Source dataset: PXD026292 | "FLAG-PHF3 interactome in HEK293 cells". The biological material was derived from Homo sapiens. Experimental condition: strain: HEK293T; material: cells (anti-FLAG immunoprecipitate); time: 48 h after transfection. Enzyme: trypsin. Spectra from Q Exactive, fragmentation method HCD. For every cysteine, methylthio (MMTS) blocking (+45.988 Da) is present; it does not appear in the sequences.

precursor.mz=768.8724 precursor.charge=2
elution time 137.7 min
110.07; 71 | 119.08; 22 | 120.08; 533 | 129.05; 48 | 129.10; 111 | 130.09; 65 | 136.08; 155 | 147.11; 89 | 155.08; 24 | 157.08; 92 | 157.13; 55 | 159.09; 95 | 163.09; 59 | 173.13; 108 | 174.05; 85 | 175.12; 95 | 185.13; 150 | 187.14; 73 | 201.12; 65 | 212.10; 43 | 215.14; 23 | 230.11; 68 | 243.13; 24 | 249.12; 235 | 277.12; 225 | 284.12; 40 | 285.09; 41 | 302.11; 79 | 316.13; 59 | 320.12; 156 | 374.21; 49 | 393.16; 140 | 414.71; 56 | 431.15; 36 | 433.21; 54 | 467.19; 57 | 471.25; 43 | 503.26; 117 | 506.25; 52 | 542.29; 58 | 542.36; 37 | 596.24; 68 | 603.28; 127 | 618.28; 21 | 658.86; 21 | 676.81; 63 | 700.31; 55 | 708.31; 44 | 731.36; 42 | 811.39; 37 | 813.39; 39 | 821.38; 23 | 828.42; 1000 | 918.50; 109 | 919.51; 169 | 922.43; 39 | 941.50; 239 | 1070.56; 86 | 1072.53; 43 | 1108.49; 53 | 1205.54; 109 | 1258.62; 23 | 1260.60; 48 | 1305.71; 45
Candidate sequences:
1. LAFPGETLSDIPCK (99%)
Formula: C68H109N15O21S2
Theoretical neutral mass: 1535.7364 Da
Bonds covered: 9 of 13
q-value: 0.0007
Source protein: Chromatin assembly factor 1 subunit A (CHAF1A, Q13111)
Position in protein: 169-182
Order taken from the database: L1-A2, G5-E6, S9-D10, P12-C13
Peak annotations:
- imm F, 120.08
- b2, 185.13
- y3, 393.16
- y11^2+, 603.28
- y1-H2O, 129.10
- y11, 1205.54
- y1, 147.11
- y1-NH3, 130.09
- y12^2+, 676.81
- a2, 157.13
- y10, 1108.49
- y4, 506.25
- y6, 708.31
- internal PGE, 284.12
- y8, 922.43
- y7, 821.38